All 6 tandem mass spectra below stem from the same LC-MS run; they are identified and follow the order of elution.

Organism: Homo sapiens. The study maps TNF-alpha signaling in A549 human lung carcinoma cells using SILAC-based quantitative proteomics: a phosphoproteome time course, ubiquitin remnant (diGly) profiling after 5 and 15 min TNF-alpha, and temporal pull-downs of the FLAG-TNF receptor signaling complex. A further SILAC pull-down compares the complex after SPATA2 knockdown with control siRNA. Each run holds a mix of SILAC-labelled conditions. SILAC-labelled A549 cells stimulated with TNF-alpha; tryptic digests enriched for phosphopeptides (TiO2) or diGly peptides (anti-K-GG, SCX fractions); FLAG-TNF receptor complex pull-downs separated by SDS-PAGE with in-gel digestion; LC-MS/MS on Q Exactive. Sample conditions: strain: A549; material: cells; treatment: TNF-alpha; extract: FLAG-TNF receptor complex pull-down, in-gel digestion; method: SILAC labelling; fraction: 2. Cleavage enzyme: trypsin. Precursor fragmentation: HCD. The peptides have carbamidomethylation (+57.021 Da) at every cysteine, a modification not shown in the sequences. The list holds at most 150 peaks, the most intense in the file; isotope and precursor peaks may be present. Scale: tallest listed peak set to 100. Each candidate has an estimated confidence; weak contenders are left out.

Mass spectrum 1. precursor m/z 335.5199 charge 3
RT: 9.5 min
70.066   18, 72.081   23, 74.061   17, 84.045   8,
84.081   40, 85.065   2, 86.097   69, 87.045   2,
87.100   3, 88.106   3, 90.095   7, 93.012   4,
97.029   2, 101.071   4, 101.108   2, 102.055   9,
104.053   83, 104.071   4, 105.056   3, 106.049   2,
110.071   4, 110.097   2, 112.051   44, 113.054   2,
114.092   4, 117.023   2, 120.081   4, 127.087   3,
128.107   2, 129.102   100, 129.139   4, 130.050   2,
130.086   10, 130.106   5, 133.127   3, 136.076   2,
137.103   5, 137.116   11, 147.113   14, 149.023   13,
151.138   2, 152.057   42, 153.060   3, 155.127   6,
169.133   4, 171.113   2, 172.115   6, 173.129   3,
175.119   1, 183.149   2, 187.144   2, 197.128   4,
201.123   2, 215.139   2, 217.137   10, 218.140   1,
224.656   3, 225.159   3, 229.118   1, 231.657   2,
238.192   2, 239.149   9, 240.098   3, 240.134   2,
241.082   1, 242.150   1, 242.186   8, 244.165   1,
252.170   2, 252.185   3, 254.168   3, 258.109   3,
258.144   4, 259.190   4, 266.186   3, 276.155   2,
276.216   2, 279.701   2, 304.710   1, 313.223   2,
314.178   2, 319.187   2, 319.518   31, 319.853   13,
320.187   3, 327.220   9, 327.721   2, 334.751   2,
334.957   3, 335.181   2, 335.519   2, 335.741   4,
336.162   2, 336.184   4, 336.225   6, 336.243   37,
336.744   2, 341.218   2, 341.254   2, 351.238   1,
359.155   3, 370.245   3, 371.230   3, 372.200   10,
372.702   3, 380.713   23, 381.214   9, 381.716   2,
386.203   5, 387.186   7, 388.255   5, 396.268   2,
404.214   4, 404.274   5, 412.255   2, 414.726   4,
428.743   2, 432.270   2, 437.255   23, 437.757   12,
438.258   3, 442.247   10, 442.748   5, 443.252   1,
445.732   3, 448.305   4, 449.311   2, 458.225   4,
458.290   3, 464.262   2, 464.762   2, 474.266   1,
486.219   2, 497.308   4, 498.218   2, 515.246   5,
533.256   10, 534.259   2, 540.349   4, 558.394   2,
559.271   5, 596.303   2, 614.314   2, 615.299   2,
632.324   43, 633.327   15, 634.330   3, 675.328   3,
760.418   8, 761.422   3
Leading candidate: MLKVEQEK
Confidence: 0.99
PTMs: none | Source protein: Girdin (CCDC88A, Q3V6T2)
Marked peaks:
- V immonium, 72.081
- y1++, 74.061
- E-H2O immonium, 84.045
- K-NH3 immonium, 84.081
- L/I immonium, 86.097
- L/I immonium 13C, 87.100
- Q immonium, 101.071
- K immonium, 101.108
- E immonium, 102.055
- M immonium, 104.053
- M immonium 13C, 105.056
- y1-H2O, 129.102
- y1-NH3, 130.086
- y1, 147.113
- int(VE-CO), 201.123
- a2, 217.137
- a2 13C, 218.140
- int(VE), 229.118
- int(EQ-H2O), 240.098
- int(LK), 242.186
- int(EQ), 258.109
- y2-H2O, 258.144
- y2, 276.155
- precursor+++, 335.519
- int(LKV), 341.254
- y6-NH3++, 372.200
- y6-NH3++ 13C, 372.702
- y6++, 380.713
- y6++ 13C, 381.214
- y6++ 13C2, 381.716
- y3-H2O, 386.203
- y3-NH3, 387.186
- y3, 404.214
- y7-NH3++, 428.743
- y7++, 437.255
- y7++ 13C, 437.757
- y7++ 13C2, 438.258
- int(VEQE), 486.219
- y4-H2O, 515.246
- y4, 533.256
- y4 13C, 534.259
- y5-H2O, 614.314
- y5-NH3, 615.299
- y5, 632.324
- y5 13C, 633.327
- y5 13C2, 634.330
- y6, 760.418
- y6 13C, 761.422

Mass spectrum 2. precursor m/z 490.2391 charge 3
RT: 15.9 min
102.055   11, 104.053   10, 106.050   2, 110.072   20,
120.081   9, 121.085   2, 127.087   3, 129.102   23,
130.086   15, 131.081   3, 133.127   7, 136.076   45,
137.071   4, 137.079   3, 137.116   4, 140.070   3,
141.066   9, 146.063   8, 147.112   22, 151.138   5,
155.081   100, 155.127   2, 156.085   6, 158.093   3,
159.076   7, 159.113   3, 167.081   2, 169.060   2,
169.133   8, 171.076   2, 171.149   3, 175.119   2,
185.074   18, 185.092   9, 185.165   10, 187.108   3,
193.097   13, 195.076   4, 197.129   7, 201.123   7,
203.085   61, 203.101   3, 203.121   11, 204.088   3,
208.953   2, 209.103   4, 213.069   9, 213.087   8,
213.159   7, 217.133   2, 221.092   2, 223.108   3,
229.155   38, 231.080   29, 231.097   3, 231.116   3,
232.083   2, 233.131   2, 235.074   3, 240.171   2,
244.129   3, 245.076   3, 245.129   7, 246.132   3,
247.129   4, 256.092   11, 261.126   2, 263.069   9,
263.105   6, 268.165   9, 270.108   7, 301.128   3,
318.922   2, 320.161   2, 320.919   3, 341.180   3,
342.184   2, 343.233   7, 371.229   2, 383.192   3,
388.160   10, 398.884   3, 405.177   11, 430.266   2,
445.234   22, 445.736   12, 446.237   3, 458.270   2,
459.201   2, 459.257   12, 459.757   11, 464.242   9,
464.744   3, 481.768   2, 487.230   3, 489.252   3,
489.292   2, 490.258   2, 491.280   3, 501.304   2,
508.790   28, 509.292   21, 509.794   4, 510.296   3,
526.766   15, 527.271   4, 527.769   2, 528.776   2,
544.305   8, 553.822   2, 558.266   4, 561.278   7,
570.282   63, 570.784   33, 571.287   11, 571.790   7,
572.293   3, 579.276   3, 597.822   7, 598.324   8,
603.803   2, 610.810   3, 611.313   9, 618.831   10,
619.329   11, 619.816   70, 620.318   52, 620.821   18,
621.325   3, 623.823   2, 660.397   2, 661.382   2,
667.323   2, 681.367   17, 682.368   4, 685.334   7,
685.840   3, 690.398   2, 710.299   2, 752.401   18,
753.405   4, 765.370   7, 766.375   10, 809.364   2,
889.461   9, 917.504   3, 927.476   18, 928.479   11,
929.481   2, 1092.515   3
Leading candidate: (ac)-GMVSYHAHNSPVK
Confidence: 0.99
PTMs: acetylation on the N-terminus | Source protein: Rho guanine nucleotide exchange factor 10 (ARHGEF10, O15013)
Marked peaks:
- M immonium, 104.053
- H immonium, 110.072
- y1-H2O, 129.102
- y1-NH3, 130.086
- Y immonium, 136.076
- Y immonium 13C, 137.079
- y1, 147.112
- int(VS-CO), 159.113
- int(SP-H2O), 167.081
- int(PV-CO), 169.133
- int(SP), 185.092
- int(VS), 187.108
- int(PV), 197.129
- a2, 203.085
- int(MV-CO), 203.121
- a2 13C, 204.088
- int(HA), 209.103
- b2-H2O, 213.069
- y2-NH3, 229.155
- b2, 231.080
- int(MV), 231.116
- b2 13C, 232.083
- int(YH), 301.128
- y3, 343.233
- int(SYH), 388.160
- y4, 430.266
- y8++, 445.234
- y8++ 13C, 445.736
- y8++ 13C2, 446.237
- int(SYHA), 459.201
- int(VSYH), 487.230
- y9++, 526.766
- y9++ 13C, 527.271
- y9++ 13C2, 527.769
- y5, 544.305
- y10-H2O++, 561.278
- y10++, 570.282
- y10++ 13C, 570.784
- y10++ 13C2, 571.287
- y10++ 13C3, 571.790
- y11-H2O++, 610.810
- y11++, 619.816
- y11++ 13C, 620.318
- y11++ 13C2, 620.821
- y11++ 13C3, 621.325
- y6, 681.367
- y6 13C, 682.368
- y12++, 685.334
- y12++ 13C, 685.840
- y7, 752.401
- y7 13C, 753.405
- y8, 889.461

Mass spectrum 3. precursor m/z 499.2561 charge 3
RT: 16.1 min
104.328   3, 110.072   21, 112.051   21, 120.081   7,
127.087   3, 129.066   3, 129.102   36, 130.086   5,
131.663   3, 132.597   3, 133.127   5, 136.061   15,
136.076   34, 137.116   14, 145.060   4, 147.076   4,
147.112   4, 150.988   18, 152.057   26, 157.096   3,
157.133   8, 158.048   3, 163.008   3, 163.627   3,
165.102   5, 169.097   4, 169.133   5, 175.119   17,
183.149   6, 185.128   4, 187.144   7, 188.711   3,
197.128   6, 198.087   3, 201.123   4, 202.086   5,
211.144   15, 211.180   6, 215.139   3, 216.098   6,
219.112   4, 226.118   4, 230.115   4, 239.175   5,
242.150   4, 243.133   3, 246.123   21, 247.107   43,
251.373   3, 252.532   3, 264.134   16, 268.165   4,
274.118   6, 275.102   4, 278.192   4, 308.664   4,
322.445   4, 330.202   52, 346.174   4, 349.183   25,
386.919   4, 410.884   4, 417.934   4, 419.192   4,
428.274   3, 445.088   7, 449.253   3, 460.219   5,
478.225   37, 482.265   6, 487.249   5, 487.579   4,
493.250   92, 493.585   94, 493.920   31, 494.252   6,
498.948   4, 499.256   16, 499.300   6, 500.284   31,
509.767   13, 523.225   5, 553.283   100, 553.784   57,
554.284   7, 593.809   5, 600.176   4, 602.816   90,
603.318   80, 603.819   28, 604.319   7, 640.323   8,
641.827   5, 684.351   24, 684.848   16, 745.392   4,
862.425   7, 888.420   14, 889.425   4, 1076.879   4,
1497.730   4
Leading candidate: QYVSRPSSLESSR
Confidence: 0.99
PTMs: none | Source protein: Protein Daple (CCDC88C, Q9P219)
Marked peaks:
- Y immonium, 136.076
- y1, 175.119
- int(SL), 201.123
- int(LE-CO), 215.139
- int(LE), 243.133
- a2, 264.134
- b2-H2O, 274.118
- b2-NH3, 275.102
- b5-H2O++, 308.664
- y3, 349.183
- b4-H2O, 460.219
- b4, 478.225
- precursor-H2O+++, 493.250
- precursor-H2O+++ 13C, 493.585
- precursor-H2O+++ 13C2, 493.920
- precursor-H2O+++ 13C3, 494.252
- precursor+++, 499.256
- b9++, 509.767
- y10++, 553.283
- y10++ 13C, 553.784
- y10++ 13C2, 554.284
- y11-H2O++, 593.809
- y11++, 602.816
- y11++ 13C, 603.318
- y11++ 13C2, 603.819
- y11++ 13C3, 604.319
- y12++, 684.351
- y12++ 13C, 684.848
- y8, 862.425
- b8-NH3, 888.420
- b8-NH3 13C, 889.425

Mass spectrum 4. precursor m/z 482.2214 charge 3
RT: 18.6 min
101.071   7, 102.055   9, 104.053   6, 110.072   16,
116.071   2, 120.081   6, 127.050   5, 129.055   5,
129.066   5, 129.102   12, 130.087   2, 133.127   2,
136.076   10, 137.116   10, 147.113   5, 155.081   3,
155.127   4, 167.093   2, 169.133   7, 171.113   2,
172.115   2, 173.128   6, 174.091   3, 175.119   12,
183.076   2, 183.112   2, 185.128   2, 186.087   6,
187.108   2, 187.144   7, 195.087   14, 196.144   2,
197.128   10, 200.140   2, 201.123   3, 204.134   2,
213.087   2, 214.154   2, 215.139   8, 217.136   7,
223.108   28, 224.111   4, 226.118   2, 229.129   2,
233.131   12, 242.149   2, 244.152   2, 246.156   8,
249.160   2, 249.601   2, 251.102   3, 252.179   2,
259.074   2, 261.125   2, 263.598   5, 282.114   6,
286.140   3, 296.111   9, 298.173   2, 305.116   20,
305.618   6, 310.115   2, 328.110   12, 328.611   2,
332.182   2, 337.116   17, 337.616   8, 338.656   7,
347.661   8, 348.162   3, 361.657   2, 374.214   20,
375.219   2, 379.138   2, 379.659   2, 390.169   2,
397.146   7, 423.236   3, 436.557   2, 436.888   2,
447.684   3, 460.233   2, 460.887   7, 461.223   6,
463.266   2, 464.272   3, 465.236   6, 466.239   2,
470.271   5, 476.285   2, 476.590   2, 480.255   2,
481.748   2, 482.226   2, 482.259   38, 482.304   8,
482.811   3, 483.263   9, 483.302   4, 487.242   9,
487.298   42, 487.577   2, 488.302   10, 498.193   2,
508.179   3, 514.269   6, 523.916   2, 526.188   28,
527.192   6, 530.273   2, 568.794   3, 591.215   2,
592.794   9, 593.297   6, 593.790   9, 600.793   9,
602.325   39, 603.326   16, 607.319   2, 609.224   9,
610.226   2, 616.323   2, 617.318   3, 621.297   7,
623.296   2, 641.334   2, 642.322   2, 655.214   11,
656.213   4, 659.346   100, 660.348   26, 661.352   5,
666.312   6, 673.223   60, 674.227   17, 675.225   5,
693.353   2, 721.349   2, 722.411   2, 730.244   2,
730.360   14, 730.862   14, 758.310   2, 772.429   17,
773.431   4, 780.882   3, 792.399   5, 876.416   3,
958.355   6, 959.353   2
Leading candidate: GHDSEM(ox)IGDLQAR
Confidence: 0.99
PTMs: oxidation on M6 | Source protein: Rho-associated protein kinase 1 (ROCK1, Q13464)
Marked peaks:
- Q immonium, 101.071
- E immonium, 102.055
- M immonium, 104.053
- H immonium, 110.072
- a2, 167.093
- int(IG), 171.113
- y1, 175.119
- b2, 195.087
- int(LQ-CO), 214.154
- y2-NH3, 229.129
- int(M(ox)I-CO), 233.131
- int(LQ), 242.149
- y4++, 244.152
- y2, 246.156
- int(M(ox)I), 261.125
- b5++, 263.598
- int(IGD), 286.140
- b3, 310.115
- b6-H2O++, 328.110
- b6-H2O++ 13C, 328.611
- b6++, 337.116
- b6++ 13C, 337.616
- y3, 374.214
- y3 13C, 375.219
- b4-H2O, 379.138
- int(EM(ox)I), 390.169
- b4, 397.146
- y8++, 460.233
- precursor-CH4SO+++, 460.887
- precursor-CH4SO+++ 13C, 461.223
- y4-NH3, 470.271
- y4, 487.298
- y4 13C, 488.302
- a5, 498.193
- b5-H2O, 508.179
- b5, 526.188
- b5 13C, 527.192
- y5, 602.325
- y5 13C, 603.326
- b6-CH4SO, 609.224
- b6-CH4SO 13C, 610.226
- y6-H2O, 641.334
- y6-NH3, 642.322
- b6-H2O, 655.214
- b6-H2O 13C, 656.213
- y6, 659.346
- y6 13C, 660.348
- y6 13C2, 661.352
- b6, 673.223
- b6 13C, 674.227
- b6 13C2, 675.225
- y7, 772.429
- y7 13C, 773.431
- b9, 958.355
- b9 13C, 959.353

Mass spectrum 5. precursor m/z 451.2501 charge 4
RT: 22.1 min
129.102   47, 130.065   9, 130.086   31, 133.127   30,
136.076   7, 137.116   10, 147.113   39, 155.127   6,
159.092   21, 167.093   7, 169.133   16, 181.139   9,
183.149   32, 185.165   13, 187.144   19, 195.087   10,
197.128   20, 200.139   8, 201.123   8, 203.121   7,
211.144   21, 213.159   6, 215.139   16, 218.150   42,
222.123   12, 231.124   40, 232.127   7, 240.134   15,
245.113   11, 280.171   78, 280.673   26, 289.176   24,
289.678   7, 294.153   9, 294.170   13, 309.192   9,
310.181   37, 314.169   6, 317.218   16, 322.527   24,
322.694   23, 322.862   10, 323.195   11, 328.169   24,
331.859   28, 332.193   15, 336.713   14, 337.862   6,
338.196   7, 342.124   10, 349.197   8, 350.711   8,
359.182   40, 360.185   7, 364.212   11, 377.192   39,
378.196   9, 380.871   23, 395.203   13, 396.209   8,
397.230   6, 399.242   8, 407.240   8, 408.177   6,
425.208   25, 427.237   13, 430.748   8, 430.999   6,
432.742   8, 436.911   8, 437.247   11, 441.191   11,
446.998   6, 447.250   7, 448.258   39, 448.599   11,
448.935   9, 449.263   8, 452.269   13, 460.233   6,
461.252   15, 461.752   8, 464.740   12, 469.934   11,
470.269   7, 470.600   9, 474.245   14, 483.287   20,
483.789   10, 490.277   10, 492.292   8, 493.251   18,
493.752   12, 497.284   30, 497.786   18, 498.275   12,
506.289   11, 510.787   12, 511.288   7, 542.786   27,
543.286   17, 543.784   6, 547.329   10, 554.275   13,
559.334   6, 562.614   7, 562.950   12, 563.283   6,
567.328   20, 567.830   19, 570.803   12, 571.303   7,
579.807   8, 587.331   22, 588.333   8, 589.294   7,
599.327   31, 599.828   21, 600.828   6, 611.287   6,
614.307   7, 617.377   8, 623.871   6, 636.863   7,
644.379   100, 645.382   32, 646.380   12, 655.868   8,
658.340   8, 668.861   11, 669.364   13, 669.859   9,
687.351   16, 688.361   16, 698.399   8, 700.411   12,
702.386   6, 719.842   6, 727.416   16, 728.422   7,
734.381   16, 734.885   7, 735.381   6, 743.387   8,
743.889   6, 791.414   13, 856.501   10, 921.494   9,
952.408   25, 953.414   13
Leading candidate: EKHPLLVGHM(ox)PVMVAK
Confidence: 0.99
PTMs: oxidation on M10 | Source protein: Rho guanine nucleotide exchange factor 10 (ARHGEF10, O15013)
Marked peaks:
- y1-H2O, 129.102
- y1-NH3, 130.086
- y1, 147.113
- y2-H2O, 200.139
- y2-NH3, 201.123
- y2, 218.150
- b2-H2O, 240.134
- int(VGH), 294.153
- b5-H2O++, 294.170
- y3, 317.218
- y6++, 322.694
- y6++ 13C, 323.195
- int(PVM), 328.169
- b9+++, 337.862
- b9+++ 13C, 338.196
- int(GHM(ox)), 342.124
- b6-H2O++, 350.711
- b3-H2O, 377.192
- b3-H2O 13C, 378.196
- b3, 395.203
- b3 13C, 396.209
- int(LVGH), 407.240
- int(PVMV), 427.237
- y8-CH4SO++, 432.742
- int(VGHM(ox)), 441.191
- precursor-NH3++++, 446.998
- precursor-NH3++++ 13C, 447.250
- y4, 448.258
- y4 13C, 449.263
- y9-CH4SO++, 461.252
- y9-CH4SO++ 13C, 461.752
- y8++, 464.740
- y13+++, 469.934
- y13+++ 13C, 470.269
- y13+++ 13C2, 470.600
- b4-H2O, 474.245
- y9++, 493.251
- y9++ 13C, 493.752
- b9-H2O++, 497.284
- b9-H2O++ 13C, 497.786
- int(PVMVA), 498.275
- b9++, 506.289
- y10-CH4SO++, 510.787
- y10-CH4SO++ 13C, 511.288
- y10++, 542.786
- y10++ 13C, 543.286
- y10++ 13C2, 543.784
- y5, 547.329
- y11-CH4SO++, 567.328
- y11-CH4SO++ 13C, 567.830
- b10-H2O++, 570.803
- b10-H2O++ 13C, 571.303
- b10++, 579.807
- b5-H2O, 587.331
- b5-H2O 13C, 588.333
- y11++, 599.327
- y11++ 13C, 599.828
- int(PLLVGH), 617.377
- y12-CH4SO++, 623.871
- y6, 644.379
- y6 13C, 645.382
- y6 13C2, 646.380
- y12++, 655.868
- b12-H2O++, 668.861
- b12-H2O++ 13C, 669.364
- b6-H2O, 700.411
- y7-CH4SO, 727.416
- y7-CH4SO 13C, 728.422
- b13-H2O++, 734.381
- b13-H2O++ 13C, 734.885
- b13-H2O++ 13C2, 735.381
- b13++, 743.387
- b13++ 13C, 743.889
- y7, 791.414
- b8-H2O, 856.501
- y9-CH4SO, 921.494

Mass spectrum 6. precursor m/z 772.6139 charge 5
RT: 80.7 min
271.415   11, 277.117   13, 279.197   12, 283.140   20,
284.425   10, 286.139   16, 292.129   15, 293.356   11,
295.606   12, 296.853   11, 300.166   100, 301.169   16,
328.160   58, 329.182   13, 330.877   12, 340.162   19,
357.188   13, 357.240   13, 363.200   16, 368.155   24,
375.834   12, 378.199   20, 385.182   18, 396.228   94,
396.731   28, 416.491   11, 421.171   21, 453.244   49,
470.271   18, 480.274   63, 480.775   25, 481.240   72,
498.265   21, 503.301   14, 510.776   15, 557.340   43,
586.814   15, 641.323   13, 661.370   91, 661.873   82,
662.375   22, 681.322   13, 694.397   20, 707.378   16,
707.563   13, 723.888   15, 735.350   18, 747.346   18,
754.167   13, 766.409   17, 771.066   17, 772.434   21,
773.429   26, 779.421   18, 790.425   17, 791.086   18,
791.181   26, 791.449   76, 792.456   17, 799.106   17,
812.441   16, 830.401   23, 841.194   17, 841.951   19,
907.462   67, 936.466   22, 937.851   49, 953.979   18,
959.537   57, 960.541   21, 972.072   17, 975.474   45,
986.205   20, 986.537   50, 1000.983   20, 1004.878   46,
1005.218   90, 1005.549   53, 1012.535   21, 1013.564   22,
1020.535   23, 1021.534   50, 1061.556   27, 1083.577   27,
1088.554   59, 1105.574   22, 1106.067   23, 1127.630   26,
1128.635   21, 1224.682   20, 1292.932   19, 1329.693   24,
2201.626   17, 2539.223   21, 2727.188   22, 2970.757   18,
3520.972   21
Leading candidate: GGNVGINSFGFGGSNVHIILRPNTQPPPAPAPHATLPR via the M+1 peak
Confidence: 0.85
Lower-ranked matches: none of these (confidence 0.15)
PTMs: none | Source protein: Fatty acid synthase (FASN, P49327)
Marked peaks:
- int(SFG), 292.129
- a4, 300.166
- a4 13C, 301.169
- b4, 328.160
- a5, 357.188
- int(PPPA), 363.200
- b5-NH3, 368.155
- b5, 385.182
- y7++, 396.228
- y7++ 13C, 396.731
- a6, 470.271
- y9++, 480.274
- y9++ 13C, 480.775
- b6-NH3, 481.240
- b6, 498.265
- y5, 557.340
- y13++, 661.370
- y13++ 13C, 661.873
- y13++ 13C2, 662.375
- y6, 694.397
- y7, 791.449
- y7 13C, 792.456
- y9, 959.537
- y9 13C, 960.541
- y29+++, 1004.878
- y29+++ 13C, 1005.218
- y29+++ 13C2, 1005.549
- y11, 1127.630
- y11 13C, 1128.635
- y12, 1224.682